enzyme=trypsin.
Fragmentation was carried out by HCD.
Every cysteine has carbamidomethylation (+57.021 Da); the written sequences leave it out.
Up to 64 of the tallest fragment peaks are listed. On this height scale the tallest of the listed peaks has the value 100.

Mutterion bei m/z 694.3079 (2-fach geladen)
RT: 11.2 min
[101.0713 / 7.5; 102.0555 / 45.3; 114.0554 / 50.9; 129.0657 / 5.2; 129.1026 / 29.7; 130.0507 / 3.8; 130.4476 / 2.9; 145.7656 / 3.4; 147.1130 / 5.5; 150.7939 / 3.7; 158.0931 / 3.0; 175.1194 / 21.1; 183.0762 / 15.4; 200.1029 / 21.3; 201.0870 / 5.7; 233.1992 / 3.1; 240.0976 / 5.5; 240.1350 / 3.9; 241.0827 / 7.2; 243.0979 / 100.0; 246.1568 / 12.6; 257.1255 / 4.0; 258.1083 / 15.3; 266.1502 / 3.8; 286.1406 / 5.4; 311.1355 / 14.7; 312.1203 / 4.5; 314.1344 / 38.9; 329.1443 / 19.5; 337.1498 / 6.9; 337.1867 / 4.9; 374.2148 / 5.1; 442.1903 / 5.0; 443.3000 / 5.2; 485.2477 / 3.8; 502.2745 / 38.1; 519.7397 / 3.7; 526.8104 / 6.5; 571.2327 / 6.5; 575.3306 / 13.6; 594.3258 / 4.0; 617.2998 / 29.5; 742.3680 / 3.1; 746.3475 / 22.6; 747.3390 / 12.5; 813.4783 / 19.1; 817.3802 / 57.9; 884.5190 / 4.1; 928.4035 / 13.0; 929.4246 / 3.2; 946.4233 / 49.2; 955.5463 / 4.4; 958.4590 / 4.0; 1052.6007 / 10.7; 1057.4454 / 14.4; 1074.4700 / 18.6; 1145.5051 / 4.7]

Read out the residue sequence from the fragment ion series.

A neutral mass of 1386.601 Da follows from the precursor at m/z 694.3079 with charge 2+.

y ions, from the C-terminus, starting at water plus a proton (19.018):
y1 175.1194: +156.1016 = R
y2 246.1568: +71.0374 = A
y3 374.2148: +128.0580 = Q
y4 502.2745: +128.0597 = Q
y5 617.2998: +115.0253 = D
y6 746.3475: +129.0477 = E
y7 817.3802: +71.0327 = A
y8 946.4233: +129.0431 = E
y9 1074.4700: +128.0467 = Q
y10 1145.5051: +71.0351 = A
From the final y ion to the full peptide (MH+): 242.10 = a gap consistent with N + Q

Take a proton (1.007) as the start and read the b series from the N-terminus:
b1 114.0554: +113.0481 = A with the terminal +42.01
b2 243.0979: +129.0425 = E
b3 314.1344: +71.0365 = A
b4 442.1903: +128.0559 = Q
b5 571.2327: +129.0424 = E

The sequence assigned to this spectrum is (+42.01)-AEAQEAEDQQAR, and its computed mass is 1386.601 Da.

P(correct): 99%
Assignments: imm Q = 101.0713, imm E = 102.0555, b1 = 114.0554, y1-NH3 = 158.0931, y1 = 175.1194, internal-EA-H2O = 183.0762, internal-AQ = 200.1029, internal-EA = 201.0870, internal-QE-H2O = 240.0976, b2 = 243.0979, y2 = 246.1568, internal-QQ = 257.1255, internal-QE = 258.1083, a3 = 286.1406, internal-EAQ-H2O = 311.1355, b3 = 314.1344, internal-EAQ = 329.1443, y3 = 374.2148, b4 = 442.1903, y4-NH3 = 485.2477, y4 = 502.2745, b5 = 571.2327, y5 = 617.2998, y6 = 746.3475, y7 = 817.3802, y8-H2O = 928.4035, y8 = 946.4233, y9-NH3 = 1057.4454, y9 = 1074.4700, y10 = 1145.5051